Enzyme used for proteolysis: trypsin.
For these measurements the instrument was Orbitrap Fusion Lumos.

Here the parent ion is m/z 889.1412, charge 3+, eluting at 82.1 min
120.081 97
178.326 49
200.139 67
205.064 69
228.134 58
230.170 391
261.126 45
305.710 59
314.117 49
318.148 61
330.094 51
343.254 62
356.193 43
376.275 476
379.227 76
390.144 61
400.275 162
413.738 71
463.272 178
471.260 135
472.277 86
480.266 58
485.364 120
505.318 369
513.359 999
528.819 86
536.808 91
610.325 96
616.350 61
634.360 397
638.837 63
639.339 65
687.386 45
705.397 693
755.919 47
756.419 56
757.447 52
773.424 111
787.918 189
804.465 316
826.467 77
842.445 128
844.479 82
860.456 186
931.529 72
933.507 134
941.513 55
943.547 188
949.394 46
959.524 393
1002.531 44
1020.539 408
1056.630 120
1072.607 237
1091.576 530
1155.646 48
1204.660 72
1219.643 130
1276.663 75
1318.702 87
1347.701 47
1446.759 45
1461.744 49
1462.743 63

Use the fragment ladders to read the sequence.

Precursor m/z = 889.1412, charge = 3+, neutral mass = 2664.402 Da.

y series | from C-terminus | start H2O + H+ (19.018):
y1 376.275: +357.257 = K(+229.16)
y2 505.318: +129.043 = E
y3 634.360: +129.042 = E
y4 705.397: +71.037 = A
y5 804.465: +99.068 = V
y6 933.507: +129.042 = E
y7 1020.539: +87.032 = S
y8 1091.576: +71.037 = A
y9 1204.660: +113.084 = L/I
y10 1318.702: +114.042 = N
y 1446.759: +128.057 = a mass that would fit Q, or A + G
Subtracting the last y ion from MH+: 1218.65 = a gap, not read here

b ions in order from the N-terminus, measured from a proton (1.007):
b1 343.254: +342.247 = L/I with the terminal +229.16
b2 400.275: +57.021 = G
b3 513.359: +113.084 = L/I
b5 757.447: +244.088 = a mass that would fit D + E, or M(+15.99) + P
b6 844.479: +87.032 = S
b7 943.547: +99.068 = V
b8 1056.630: +113.083 = L/I

Joining the ladders at b 1056.630 and y 1446.759: 163.03 = M(+31.99)

So far the sequence reads [+229.1629]-LGL<244.088>SVLM[+31.9898]<128.057>NLASEVAEEK[+229.1629], with masses in place of the unread parts. I and L are not distinguished.

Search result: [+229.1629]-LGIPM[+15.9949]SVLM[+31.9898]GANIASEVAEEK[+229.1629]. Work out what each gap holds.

Gap 244.088 -> PM[+15.9949] (244.088)
Gap 128.057 -> GA (128.059)
Whole peptide: calculated 2664.412 Da, measured 2664.402.

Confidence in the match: 90%
Assignments:
mz,ion
513.359,b3
705.397,y4
1091.576,y8
376.275,y1
1020.539,y7
634.360,y3
230.170,intact tag
505.318,y2
804.465,y5
943.547,b7
400.275,b2
933.507,y6
485.364,a3
1056.630,b8
1318.702,y10
844.479,b6
826.467,b6-H2O
1204.660,y9
200.139,internal NI-CO
343.254,b1
616.350,y3-H2O
228.134,internal NI
757.447,b5
1446.759,y12
687.386,y4-H2O
1002.531,y7-H2O
356.193,internal GANI